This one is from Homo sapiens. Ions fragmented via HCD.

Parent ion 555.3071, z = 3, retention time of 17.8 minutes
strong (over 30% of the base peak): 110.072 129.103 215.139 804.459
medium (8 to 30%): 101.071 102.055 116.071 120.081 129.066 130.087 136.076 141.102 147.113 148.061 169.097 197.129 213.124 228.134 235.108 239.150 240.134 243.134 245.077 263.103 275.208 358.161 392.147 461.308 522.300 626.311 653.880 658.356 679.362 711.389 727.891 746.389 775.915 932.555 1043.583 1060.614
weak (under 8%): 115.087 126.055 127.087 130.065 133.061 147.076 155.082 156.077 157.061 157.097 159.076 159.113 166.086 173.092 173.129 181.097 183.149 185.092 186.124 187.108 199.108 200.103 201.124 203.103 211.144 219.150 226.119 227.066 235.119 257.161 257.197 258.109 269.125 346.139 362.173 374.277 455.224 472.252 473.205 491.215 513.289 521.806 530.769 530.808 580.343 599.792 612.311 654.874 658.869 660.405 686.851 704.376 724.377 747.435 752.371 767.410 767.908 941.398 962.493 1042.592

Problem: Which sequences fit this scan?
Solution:
- IEDFVQKGSAQSVKK (confidence 99%)

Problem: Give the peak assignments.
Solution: y1-H2O 129.103, a2 215.139, y8 804.459, imm. F 120.081, y9 932.555, b2 243.134, y2 275.208, y14^2+ 775.915, imm. E 102.055, y1 147.113, int. EDF 392.147, imm. Q 101.071, b3 358.161, y10 1060.614, y1-NH3 130.087, y13^2+ 711.389, y4 461.308, y10-NH3^2+ 522.300, y12^2+ 653.880, y10-NH3 1043.583, y10-H2O^2+ 521.806, y11^2+ 580.343, int. DFV 362.173, y3 374.277, int. EDFV 491.215, y2-H2O 257.197, y6 660.405, y7 747.435, y10^2+ 530.808

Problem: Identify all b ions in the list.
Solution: b2 and b3.

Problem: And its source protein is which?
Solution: Protein mono-ADP-ribosyltransferase PARP14 (PARP14, Q460N5), residues 1351 to 1365.